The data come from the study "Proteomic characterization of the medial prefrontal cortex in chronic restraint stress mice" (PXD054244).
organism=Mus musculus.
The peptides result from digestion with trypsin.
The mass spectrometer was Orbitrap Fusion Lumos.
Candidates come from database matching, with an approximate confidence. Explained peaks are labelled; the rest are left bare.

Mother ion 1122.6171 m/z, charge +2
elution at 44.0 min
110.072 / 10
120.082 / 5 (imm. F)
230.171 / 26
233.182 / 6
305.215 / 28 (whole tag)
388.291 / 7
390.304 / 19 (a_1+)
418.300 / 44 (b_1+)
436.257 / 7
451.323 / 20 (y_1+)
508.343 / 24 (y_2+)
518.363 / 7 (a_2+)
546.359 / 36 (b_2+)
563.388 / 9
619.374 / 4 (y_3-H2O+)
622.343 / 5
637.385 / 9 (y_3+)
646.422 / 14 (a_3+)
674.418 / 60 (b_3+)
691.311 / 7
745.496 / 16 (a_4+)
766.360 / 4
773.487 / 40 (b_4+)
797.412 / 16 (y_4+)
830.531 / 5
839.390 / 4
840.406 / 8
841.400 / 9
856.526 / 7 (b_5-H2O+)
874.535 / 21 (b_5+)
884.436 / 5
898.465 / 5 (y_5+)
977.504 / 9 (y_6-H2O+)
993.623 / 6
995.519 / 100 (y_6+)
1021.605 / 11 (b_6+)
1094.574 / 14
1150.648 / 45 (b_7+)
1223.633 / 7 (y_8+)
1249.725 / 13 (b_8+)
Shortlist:
- [TMTpro]-LQQVTFEVPTC[Carbamidomethyl]EGK[TMTpro]: 0.99
PTMs: a TMTpro tag on the N-terminus, carbamidomethylation on C11 and a TMTpro tag on K14
Molecular formula: C87[13C]14H164N20[15N]4O30S
Calculated mass: 2243.2117 Da
Precursor error: +3.5 ppm
Explained intensity: 81%
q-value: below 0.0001
Residues whose order the peaks leave open: none